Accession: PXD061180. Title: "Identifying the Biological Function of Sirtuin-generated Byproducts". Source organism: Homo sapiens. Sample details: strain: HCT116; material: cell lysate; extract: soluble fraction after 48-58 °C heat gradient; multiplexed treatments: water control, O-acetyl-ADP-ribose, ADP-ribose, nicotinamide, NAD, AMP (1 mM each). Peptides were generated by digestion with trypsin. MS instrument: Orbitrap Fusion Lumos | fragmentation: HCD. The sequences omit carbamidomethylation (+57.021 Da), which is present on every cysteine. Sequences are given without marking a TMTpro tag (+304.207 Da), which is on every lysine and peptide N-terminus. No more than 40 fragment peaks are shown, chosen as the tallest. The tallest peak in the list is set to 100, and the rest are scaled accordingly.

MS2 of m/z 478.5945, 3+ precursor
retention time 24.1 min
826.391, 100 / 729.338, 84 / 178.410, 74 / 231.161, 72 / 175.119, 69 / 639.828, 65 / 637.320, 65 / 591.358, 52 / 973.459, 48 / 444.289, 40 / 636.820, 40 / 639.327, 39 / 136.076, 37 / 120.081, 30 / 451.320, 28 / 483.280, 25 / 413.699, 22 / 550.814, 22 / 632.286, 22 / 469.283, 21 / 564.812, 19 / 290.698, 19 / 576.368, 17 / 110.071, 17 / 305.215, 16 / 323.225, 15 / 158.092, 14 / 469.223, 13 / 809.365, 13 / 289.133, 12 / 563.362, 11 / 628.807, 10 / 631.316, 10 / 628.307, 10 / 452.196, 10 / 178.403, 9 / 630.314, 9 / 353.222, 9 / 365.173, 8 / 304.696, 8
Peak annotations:
120.081	F immonium
136.076	Y immonium
158.092	y1-NH3
175.119	y1
231.161	b1 2+
289.133	y2-NH3
304.696	b2 2+
305.215	whole tag
353.222	b3 2+
365.173	y5 2+
413.699	y6 2+
452.196	y3-NH3
469.223	y3
483.280	b5 2+
564.812	b6 2+
591.358	b2-NH3
632.286	y4
729.338	y5
809.365	y6-NH3
826.391	y6
973.459	y7
Best match: RFPPYYMR
Match probability: 99%
Elemental formula: C62[13C]7H101N15[15N]2O14S
Matched intensity: 57%
Backbone bonds with an ion: 7 of 7
Protein: Y-box-binding protein 1 (YBX1, P67809)
Protein positions: 192-199
Organism: Homo sapiens